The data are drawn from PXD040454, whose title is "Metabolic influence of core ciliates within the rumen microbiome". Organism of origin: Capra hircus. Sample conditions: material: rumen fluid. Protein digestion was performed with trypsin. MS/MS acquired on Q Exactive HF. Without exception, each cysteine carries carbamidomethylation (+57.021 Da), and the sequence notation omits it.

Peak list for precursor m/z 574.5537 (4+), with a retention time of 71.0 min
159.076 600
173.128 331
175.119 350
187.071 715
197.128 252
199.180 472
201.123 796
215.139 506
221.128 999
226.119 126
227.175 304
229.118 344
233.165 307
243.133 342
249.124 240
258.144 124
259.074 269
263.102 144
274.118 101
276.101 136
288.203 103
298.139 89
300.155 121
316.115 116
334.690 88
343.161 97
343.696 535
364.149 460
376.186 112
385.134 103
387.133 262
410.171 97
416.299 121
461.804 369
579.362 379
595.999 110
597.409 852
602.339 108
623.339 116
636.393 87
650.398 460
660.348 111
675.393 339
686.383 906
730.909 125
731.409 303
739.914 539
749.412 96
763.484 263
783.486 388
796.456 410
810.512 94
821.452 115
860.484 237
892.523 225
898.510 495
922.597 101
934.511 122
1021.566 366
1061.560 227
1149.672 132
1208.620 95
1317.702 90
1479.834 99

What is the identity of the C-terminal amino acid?
Lysine, i.e. K.

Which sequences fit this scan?
ADLEM[Oxidation]QIESLKEELAYLRK
Estimated probability: 99%

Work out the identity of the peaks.
a2: 159.076
b2: 187.071
b3: 300.155
y3: 416.299
y4: 579.362
y5: 650.398
y11^2: 675.393
y12-H2O^2: 730.909
y12^2: 739.914
y6: 763.484
y13^2: 796.456
y14^2: 860.484
y7: 892.523
y8: 1021.566
y9: 1149.672